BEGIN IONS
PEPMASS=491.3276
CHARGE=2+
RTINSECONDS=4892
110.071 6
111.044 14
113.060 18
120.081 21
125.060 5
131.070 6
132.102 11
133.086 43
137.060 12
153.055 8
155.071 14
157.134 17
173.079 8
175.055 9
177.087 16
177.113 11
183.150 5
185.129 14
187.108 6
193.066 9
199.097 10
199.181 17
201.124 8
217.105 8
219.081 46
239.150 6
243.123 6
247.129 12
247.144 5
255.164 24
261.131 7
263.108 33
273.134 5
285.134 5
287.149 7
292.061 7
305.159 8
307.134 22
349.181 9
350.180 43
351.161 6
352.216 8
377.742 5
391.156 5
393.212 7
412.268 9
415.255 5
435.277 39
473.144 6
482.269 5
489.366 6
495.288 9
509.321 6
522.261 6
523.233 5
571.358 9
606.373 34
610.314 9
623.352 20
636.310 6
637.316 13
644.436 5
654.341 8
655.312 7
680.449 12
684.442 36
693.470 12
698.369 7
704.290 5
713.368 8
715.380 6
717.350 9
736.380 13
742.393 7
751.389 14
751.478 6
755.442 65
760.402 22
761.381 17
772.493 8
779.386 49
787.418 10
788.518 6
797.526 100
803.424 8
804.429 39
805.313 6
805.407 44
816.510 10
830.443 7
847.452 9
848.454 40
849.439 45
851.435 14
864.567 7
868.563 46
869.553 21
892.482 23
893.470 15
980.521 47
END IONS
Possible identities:
1. IAIIRPSIV | firm, 99%
Modified residues: none | Calculated mass: 980.6383 Da | Precursor mass error: +2.4 ppm | Intensity explained: 15%
Annotated peaks:
797.526	y7
868.563	y8
684.442	y6
157.134	a2
185.129	b2
571.358	y5
864.567	b8
751.478	b7
415.255	y4

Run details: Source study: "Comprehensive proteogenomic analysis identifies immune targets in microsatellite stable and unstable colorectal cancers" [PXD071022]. Source species: Homo sapiens. Peptides analyzed as is, no protease digest. Instrument: Orbitrap Ascend.